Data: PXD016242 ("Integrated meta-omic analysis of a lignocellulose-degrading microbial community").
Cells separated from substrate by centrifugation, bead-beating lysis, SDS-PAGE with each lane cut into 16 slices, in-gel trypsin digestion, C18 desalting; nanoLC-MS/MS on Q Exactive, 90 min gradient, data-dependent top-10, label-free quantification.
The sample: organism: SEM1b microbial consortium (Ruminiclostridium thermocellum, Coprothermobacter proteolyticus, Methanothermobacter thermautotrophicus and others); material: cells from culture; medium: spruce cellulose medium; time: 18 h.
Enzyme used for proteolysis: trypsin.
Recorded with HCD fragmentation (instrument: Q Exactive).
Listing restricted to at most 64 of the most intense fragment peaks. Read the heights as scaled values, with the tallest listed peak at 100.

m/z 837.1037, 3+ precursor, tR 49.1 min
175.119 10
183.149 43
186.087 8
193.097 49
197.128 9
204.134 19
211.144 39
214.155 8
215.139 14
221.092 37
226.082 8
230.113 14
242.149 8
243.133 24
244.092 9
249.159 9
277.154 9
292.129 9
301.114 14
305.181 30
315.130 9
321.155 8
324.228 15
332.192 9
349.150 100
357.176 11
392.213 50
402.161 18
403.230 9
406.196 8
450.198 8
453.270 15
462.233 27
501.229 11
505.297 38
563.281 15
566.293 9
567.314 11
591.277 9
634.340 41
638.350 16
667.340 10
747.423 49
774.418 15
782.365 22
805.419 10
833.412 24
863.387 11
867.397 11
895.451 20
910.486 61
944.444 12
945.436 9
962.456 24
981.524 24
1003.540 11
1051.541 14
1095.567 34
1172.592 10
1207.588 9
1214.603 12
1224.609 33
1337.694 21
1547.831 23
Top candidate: GYQITQGDVPIIENAYLELSTGK (90%)
Modified residues: none
Theoretical neutral mass: 2508.2748 Da
Error: +5.8 ppm
Matched intensity: 84%
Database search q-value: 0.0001
From protein: Aspartyl/glutamyl-tRNA(Asn/Gln) amidotransferase subunit B (gatB, B5Y6U9)
Position in protein: 89-111
Taxon: Coprothermobacter proteolyticus
Order taken from the database: G1-Y2, Q6-D8, P10-I11, G22-K23
Fragment ions: 183.149 internal PI-CO | 186.087 internal QG | 193.097 a2 | 197.128 internal VP | 204.134 y2 | 211.144 internal PI | 214.155 internal QI-CO | 215.139 internal IT | 221.092 b2 | 226.082 internal EN-H2O | 230.113 internal TQ | 242.149 internal QI | 243.133 internal IE | 244.092 internal EN | 249.159 internal YL-CO | 277.154 internal YL | 292.129 internal YQ | 301.114 internal QGD | 305.181 y3 | 315.130 internal ENA | 321.155 a3 | 324.228 internal PII | 349.150 b3 | 357.176 internal IEN | 392.213 y4 | 402.161 internal TQGD | 406.196 internal YLE | 453.270 internal PIIE | 462.233 b4 | 505.297 y5 | 563.281 b5 | 567.314 internal PIIEN | 634.340 y6 | 638.350 internal PIIENA | 747.423 y7 | 774.418 y14 2+ | 863.387 b8 | 910.486 y8 | 944.444 b9-H2O | 945.436 b9-NH3 | 962.456 b9 | 981.524 y9 | 1095.567 y10 | 1172.592 b11 | 1207.588 y11-NH3 | 1224.609 y11 | 1337.694 y12 | 1547.831 y14